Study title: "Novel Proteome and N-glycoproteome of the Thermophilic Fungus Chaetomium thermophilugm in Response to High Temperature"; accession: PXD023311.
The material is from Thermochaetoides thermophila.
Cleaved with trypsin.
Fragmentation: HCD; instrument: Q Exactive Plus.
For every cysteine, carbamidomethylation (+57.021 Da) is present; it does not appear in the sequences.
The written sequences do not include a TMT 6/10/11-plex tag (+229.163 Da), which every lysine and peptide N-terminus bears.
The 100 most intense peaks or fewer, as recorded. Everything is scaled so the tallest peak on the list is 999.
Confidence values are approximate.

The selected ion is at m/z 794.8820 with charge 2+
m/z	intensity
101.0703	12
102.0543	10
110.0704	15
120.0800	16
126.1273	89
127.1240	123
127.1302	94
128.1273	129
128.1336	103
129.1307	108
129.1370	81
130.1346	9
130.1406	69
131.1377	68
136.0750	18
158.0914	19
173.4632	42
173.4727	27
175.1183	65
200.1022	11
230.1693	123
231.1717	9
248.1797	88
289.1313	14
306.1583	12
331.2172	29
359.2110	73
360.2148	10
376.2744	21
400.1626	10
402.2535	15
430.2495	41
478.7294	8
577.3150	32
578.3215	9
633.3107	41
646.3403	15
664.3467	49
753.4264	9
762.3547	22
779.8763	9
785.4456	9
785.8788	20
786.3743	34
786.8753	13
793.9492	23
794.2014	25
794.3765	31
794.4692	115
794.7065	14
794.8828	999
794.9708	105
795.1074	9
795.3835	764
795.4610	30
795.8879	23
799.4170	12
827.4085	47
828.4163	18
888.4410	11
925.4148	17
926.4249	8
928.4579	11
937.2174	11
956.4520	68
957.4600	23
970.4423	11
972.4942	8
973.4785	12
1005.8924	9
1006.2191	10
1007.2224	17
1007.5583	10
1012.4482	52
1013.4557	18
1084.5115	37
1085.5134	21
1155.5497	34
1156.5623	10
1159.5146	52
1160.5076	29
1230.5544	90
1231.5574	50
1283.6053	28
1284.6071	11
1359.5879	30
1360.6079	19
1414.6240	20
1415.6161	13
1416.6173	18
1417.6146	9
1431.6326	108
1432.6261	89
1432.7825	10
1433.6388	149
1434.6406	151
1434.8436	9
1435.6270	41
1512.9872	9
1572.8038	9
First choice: EAFSYEQAQMR
Probability: 99%
PTMs: only the fixed ones
Chemical formula: C66[13C]4H106N17[15N]O22S
Calculated monoisotopic mass: 1587.7554 Da
Share of listed intensity explained: 74%
Bond coverage: 10 of 10
Measured neutral mass: 1587.749 Da
Stretches of unproven order: none
Ion assignments: 175.1183: y1 +R, 306.1583: y2 +M, 633.3107: y5 +QAQ, 762.3547: y6 +E, 925.4148: y7 +Y, 1012.4482: y8 +S, 1159.5146: y9 +F, 1230.5544: y10 +A, 359.2110: b1 +E, 430.2495: b2 +A, 577.3150: b3 +F, 664.3467: b4 +S, 827.4085: b5 +Y, 956.4520: b6 +E, 1084.5115: b7 +Q, 1155.5497: b8 +A, 1283.6053: b9 +Q, 158.0914: y1-NH3, 289.1313: y2-NH3, 646.3403: b4-H2O, 331.2172: a1, 402.2535: a2, 799.4170: a5, 928.4579: a6, 785.8788: parent-H2O++, 786.3743: parent-NH3++, 794.8828: parent++, 200.1022: internal-QA, 101.0703: imm(Q), 102.0543: imm(E), 120.0800: imm(F), 136.0750: imm(Y), 230.1693: tag ion, 126.1273: tag reporter, 127.1240: tag reporter, 127.1302: tag reporter, 128.1273: tag reporter, 128.1336: tag reporter, 129.1307: tag reporter, 129.1370: tag reporter, 130.1346: tag reporter, 130.1406: tag reporter, 131.1377: tag reporter, 231.1717: tag ion M+1, 360.2148: b1 M+1, 578.3215: b3 M+1, 786.8753: parent-NH3++ M+1, 795.3835: parent++ M+1, 795.8879: parent++ M+2, 828.4163: b5 M+1, 926.4249: y7 M+1, 957.4600: b6 M+1, 1013.4557: y8 M+1, 1085.5134: b7 M+1, 1156.5623: b8 M+1, 1231.5574: y10 M+1, 1284.6071: b9 M+1